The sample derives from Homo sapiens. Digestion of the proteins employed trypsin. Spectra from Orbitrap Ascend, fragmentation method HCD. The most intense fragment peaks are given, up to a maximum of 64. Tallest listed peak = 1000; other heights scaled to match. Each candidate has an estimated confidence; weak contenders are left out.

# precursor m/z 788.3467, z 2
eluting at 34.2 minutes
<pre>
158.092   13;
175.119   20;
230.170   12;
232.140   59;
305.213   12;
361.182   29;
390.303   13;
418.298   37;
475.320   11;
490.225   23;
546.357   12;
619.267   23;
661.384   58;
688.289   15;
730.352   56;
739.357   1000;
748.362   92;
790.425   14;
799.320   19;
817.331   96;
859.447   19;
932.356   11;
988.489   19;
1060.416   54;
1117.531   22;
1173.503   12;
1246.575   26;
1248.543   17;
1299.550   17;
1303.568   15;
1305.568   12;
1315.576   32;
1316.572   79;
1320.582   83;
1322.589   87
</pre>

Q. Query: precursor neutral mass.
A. The neutral mass is 1574.679 Da, from (m/z − 1.00728) × 2.

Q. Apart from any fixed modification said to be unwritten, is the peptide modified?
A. Yes, it bears a TMTpro tag on the N-terminus and phosphorylation on S6.

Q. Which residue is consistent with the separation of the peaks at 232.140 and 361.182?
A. With a residue mass of 129.043, glutamate (E) matches the gap of 129.042.

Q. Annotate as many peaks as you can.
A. y1 175.119 | y2 232.140 | y3 361.182 | y4 490.225 | y5 619.267 | b1 418.298 | b2 475.320 | b3 546.357 | b4 661.384 | b5 790.425 | y1-NH3 158.092 | y6-H3PO4 688.289 | y7-H3PO4 817.331 | y8-H3PO4 932.356 | y10-H3PO4 1060.416 | b6-H3PO4 859.447 | b7-H3PO4 988.489 | b8-H3PO4 1117.531 | b9-H3PO4 1246.575 | a1 390.303 | precursor-H3PO4++ 739.357 | cleaved tag 305.213

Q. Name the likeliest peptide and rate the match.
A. {"[TMTpro]-LGADES[Phospho]EEEGR": "confident, 99%"}

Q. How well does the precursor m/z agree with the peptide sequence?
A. The theoretical value, m/z 788.3466, yields a relative error of +0.2 ppm.